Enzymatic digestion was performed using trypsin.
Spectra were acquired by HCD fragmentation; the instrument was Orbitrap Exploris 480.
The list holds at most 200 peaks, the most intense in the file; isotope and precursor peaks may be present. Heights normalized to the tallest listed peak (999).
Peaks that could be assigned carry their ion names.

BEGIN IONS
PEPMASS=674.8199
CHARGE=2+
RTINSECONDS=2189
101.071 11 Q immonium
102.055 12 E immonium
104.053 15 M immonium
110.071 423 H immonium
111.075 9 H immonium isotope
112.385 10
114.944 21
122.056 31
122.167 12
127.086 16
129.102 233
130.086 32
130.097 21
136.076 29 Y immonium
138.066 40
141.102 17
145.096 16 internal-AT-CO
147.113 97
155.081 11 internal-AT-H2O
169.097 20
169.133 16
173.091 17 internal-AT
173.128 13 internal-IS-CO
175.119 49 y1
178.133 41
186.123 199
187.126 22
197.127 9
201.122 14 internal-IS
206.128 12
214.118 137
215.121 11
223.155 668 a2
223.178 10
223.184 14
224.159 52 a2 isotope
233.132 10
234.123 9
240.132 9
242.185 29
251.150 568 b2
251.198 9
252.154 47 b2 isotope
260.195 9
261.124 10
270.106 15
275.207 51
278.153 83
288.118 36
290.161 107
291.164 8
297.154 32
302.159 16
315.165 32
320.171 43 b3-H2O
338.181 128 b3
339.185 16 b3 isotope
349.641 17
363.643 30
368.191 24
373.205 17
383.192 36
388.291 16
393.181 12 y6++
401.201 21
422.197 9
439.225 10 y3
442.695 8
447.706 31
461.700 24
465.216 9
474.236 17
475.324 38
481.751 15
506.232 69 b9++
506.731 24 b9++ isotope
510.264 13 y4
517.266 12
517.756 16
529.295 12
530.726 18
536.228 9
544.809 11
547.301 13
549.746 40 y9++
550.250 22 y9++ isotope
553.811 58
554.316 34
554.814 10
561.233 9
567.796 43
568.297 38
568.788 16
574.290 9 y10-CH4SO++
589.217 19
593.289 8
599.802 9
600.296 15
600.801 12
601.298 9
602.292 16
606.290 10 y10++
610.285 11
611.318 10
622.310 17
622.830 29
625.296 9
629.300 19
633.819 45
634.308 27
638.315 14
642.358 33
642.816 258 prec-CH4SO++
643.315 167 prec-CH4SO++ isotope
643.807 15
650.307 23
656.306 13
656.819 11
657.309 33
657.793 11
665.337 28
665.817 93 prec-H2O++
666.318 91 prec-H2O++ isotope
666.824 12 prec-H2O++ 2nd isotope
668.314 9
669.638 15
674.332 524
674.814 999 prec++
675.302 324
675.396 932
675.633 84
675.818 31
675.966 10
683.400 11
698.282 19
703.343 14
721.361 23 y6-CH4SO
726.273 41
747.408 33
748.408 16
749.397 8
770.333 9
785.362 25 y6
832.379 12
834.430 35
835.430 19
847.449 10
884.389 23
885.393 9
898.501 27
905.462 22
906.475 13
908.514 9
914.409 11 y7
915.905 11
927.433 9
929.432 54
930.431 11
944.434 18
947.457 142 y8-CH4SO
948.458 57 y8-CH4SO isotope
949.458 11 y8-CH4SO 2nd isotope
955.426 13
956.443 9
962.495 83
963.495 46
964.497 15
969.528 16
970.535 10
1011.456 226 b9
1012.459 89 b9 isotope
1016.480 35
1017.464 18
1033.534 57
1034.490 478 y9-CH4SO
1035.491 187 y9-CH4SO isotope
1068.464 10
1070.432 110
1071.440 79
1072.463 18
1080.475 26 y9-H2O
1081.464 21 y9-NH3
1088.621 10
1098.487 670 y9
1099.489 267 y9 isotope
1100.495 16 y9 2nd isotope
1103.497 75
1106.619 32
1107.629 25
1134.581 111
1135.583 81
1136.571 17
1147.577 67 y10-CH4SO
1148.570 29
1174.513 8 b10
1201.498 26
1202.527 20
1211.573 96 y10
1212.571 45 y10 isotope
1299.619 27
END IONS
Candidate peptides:
  HISPEM(+15.99)QATYR (0.99)
Intensity explained: 52%
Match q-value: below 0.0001
Order not shown by the fragments: M6-Q7
Likely also present: HGYAC(+57.02)HPVSSPETNESPR (3+), giving b5 = 589.217; y5 = 602.292; b6 = 726.273; y7 = 832.379; y8 = 929.432; y10 = 1103.497; y12 = 1299.619